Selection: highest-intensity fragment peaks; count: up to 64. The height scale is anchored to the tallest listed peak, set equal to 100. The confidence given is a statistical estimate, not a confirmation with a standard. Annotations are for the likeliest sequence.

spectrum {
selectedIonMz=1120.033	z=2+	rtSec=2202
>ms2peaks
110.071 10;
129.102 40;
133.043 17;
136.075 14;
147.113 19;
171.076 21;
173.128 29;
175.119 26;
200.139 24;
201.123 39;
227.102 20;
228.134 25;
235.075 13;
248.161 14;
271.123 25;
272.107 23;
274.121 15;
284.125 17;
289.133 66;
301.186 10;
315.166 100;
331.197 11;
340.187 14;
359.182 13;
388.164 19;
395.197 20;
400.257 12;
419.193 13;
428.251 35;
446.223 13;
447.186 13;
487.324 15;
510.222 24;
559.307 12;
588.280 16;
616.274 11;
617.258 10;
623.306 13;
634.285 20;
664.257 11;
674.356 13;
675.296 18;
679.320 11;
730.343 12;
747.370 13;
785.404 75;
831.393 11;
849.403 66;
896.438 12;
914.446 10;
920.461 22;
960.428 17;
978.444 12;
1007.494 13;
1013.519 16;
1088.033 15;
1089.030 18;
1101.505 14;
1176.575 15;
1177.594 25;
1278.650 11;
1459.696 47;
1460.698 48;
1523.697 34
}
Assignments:
| m/z | ion |
|---|---|
| 129.10 | y1-H2O |
| 133.04 | imm(C(cam)) |
| 136.08 | imm(Y) |
| 147.11 | y1 |
| 173.13 | a2 |
| 201.12 | b2 |
| 248.16 | y2 |
| 284.13 | int PAD |
| 315.17 | b3 |
| 331.20 | y3-CH4SO |
| 340.19 | int PEI |
| 388.16 | int NLC(cam) |
| 395.20 | y3 |
| 400.26 | a4 |
| 428.25 | b4 |
| 446.22 | y4-CH4SO |
| 447.19 | int PADY |
| 510.22 | y4 |
| 559.31 | y5-CH4SO |
| 588.28 | b5 |
| 623.31 | y5 |
| 675.30 | int PADYVE |
| 785.40 | y7-CH4SO |
| 831.39 | y7-H2O |
| 849.40 | y7 |
| 914.45 | y8-CH4SO |
| 960.43 | y8-H2O |
| 978.44 | y8 |
| 1013.52 | y9-CH4SO |
| 1088.03 | p-CH4SO^2+ |
| 1176.58 | y10-CH4SO |
| 1459.70 | y13-CH4SO |
| 1460.70 | y13-CH4SO 13C |
| 1523.70 | y13 |
Putative peptide: TVNLC(cam)KPADYVEPEIDM(ox)TK (confidence 99%)
Calculated mass: 2238.0548 Da
Matched intensity: 62%
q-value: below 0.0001
Neutral mass: 2238.051 Da

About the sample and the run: organism=Prevotella intermedia ATCC 25611 = DSM 20706. Experimental condition: strain: ATCC 25611; medium: brain-heart infusion and tryptic soy broth with hemin, vitamin K and cysteine; time: 24 h growth. Proteins were subjected to digestion with trypsin. Mass spectrometer: Orbitrap Fusion Lumos.